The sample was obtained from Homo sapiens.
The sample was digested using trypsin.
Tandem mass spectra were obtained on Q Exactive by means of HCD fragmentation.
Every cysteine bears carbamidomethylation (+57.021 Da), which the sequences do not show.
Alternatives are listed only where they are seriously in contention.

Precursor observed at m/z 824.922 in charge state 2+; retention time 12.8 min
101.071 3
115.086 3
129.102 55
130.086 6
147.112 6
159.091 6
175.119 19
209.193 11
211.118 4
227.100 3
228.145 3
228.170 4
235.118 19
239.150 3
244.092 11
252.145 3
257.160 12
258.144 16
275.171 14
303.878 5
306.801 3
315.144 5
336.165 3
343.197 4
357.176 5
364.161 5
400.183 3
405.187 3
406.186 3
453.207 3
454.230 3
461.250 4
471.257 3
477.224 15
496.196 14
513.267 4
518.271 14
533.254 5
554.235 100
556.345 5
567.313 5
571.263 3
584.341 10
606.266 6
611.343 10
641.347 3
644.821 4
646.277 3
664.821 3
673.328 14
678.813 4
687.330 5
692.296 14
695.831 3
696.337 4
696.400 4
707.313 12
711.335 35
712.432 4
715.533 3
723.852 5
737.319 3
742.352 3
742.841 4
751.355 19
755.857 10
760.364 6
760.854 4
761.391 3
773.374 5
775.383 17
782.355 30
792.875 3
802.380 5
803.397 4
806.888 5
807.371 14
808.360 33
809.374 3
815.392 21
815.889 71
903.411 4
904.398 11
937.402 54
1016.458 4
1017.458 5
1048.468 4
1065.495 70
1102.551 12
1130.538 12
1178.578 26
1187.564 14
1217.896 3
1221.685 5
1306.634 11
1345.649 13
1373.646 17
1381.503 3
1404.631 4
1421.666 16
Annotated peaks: 101.071 Imm-Q | 175.119 y1 | 228.170 b2 | 343.197 b3 | 357.176 internal-N(deam)QL | 406.186 y3 | 454.230 b4-NH3 | 471.257 b4 | 477.224 y4 | 533.254 y9++ | 556.345 a5 | 567.313 b5-NH3 | 584.341 b5 | 606.266 y5 | 644.821 y11-H2O++ | 707.313 y6 | 711.335 y12++ | 712.432 b6 | 775.383 y13++ | 808.360 y7 | 937.402 y8 | 1048.468 y9-NH3 | 1065.495 y9 | 1178.578 y10 | 1306.634 y11 | 1404.631 y12-NH3 | 1421.666 y12
First choice: VKN(deam)QLKETTEAACR (0.99)
Modifications: deamidation on N3 | Calculated mass: 1647.8250 Da | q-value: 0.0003 | From protein: Glutathione S-transferase kappa 1 (GSTK1, Q9Y2Q3) | Precursor neutral mass: 1647.829 Da | Order not shown by the fragments: A12-C13